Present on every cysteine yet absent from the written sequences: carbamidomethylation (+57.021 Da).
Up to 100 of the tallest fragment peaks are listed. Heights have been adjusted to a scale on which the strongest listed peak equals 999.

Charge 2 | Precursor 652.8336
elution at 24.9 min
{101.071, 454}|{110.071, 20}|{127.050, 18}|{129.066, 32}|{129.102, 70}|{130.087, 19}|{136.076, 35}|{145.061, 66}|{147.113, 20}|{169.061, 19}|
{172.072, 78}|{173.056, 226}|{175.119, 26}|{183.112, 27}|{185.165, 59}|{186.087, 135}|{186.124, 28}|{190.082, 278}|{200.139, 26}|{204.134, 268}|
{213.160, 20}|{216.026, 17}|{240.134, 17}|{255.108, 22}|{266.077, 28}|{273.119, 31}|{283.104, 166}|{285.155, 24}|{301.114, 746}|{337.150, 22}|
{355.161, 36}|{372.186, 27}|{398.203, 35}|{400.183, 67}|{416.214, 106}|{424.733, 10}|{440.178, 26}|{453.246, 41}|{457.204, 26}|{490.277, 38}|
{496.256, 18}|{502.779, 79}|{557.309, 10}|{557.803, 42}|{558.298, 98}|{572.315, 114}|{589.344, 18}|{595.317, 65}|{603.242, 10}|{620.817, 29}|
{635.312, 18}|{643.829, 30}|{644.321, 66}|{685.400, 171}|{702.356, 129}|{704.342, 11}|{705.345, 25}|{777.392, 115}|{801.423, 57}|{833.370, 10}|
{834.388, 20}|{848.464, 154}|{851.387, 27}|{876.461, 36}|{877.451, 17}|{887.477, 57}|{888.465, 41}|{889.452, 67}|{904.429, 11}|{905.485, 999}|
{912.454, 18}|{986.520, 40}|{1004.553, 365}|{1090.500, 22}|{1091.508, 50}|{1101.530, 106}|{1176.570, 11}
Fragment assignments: 101.071 is Imm-Q, 129.102 is y1-H2O+, 130.087 is y1-NH3+, 136.076 is Imm-Y, 145.061 is a2+, 147.113 is y1+, 173.056 is b2+, 186.087 is internal GQ, 186.124 is y2-H2O+, 204.134 is y2+, 273.119 is a3+, 283.104 is b3-H2O+, 285.155 is internal GQV, 301.114 is b3+, 372.186 is a4+, 398.203 is y4-H2O+, 400.183 is b4+, 416.214 is y4+, 424.733 is y7++, 440.178 is b5-NH3+, 453.246 is y8++, 457.204 is b5+, 490.277 is internal GYLR, 502.779 is y9++, 557.803 is y10-H2O++, 558.298 is y10-NH3++, 572.315 is y5+, 595.317 is y11++, 603.242 is b6-NH3+, 643.829 is precursor-H2O++, 644.321 is precursor-NH3++, 685.400 is y6+, 848.464 is y7+, 887.477 is y8-H2O+, 888.465 is y8-NH3+, 889.452 is b8+, 905.485 is y8+, 1004.553 is y9+, 1101.530 is b10+
Matches: {"DGQVGYLRPDGK": "confident, 99%"}
Chemical formula: C56H89N17O19; Calculated mass: 1303.6521 Da; Precursor mass error: +0.4 ppm; Cleavages seen: 10 of 11; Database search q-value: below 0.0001; Protein match: S-adenosylmethionine synthase (metK, Q0RF87); Residues: 166-177; Taxon: Frankia alni; Measured neutral mass: 1303.653 Da; Order taken from the database: P9-D10

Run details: The sample was prepared from Frankia alni ACN14a. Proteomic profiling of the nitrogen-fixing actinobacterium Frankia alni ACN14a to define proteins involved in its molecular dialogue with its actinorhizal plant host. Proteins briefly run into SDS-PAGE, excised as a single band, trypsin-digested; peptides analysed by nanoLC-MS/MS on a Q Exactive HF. Sample details: strain: ACN14a. Protease used: trypsin.